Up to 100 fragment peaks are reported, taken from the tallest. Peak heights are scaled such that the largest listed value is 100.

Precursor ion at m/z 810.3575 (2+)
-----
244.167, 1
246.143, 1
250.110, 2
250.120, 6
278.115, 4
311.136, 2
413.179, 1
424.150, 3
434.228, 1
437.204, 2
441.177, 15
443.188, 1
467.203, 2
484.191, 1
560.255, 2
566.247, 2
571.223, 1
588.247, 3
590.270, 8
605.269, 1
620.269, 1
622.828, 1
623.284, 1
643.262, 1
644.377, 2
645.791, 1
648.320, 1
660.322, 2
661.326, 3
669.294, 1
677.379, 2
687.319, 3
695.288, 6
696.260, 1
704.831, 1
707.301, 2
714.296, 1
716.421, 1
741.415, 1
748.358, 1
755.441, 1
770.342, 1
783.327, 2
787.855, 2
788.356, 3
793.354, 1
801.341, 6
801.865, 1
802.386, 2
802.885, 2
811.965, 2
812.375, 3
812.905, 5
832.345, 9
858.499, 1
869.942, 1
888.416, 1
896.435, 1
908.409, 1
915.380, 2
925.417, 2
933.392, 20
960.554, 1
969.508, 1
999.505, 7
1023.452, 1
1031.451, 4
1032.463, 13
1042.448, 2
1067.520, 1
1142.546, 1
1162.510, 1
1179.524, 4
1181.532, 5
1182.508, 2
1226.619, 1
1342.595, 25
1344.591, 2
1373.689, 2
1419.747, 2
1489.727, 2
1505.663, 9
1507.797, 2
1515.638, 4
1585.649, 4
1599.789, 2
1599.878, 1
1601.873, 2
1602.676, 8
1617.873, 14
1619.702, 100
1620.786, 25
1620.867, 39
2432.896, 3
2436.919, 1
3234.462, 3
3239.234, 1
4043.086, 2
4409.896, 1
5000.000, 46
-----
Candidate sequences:
- NYYFVTHEEMMR (99%)
Modifications: none; Chemical formula: C72H102N18O21S2; Theoretical neutral mass: 1618.6908 Da; Share of listed intensity explained: 50%; Cleavages seen: 9 of 11; Precursor neutral mass: 1618.700 Da; Stretches of unproven order: M10-R12
Peak labels:
mz,ion
1619.702,p
1342.595,y10
933.392,y7
441.177,b3
1032.463,y8
832.345,y6
1505.663,y11
590.270,y9++
250.120,a2
695.288,y5
801.341,p-H2O++
1179.524,y9
278.115,b2
687.319,b5
788.356,b6
588.247,b4
424.150,b3-NH3
560.255,a4
467.203,y7++
925.417,b7
437.204,y3
566.247,y4
915.380,y7-H2O
908.409,b7-NH3
571.223,b4-NH3
1162.510,y9-NH3
714.296,b11-H2O++
669.294,b5-H2O
770.342,b6-H2O
413.179,a3

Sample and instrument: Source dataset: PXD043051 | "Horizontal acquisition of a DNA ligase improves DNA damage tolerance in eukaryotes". Sample: Adineta vaga. Sample details: material: whole animal soluble protein extract. enzyme=trypsin. MS/MS acquired on timsTOF Pro.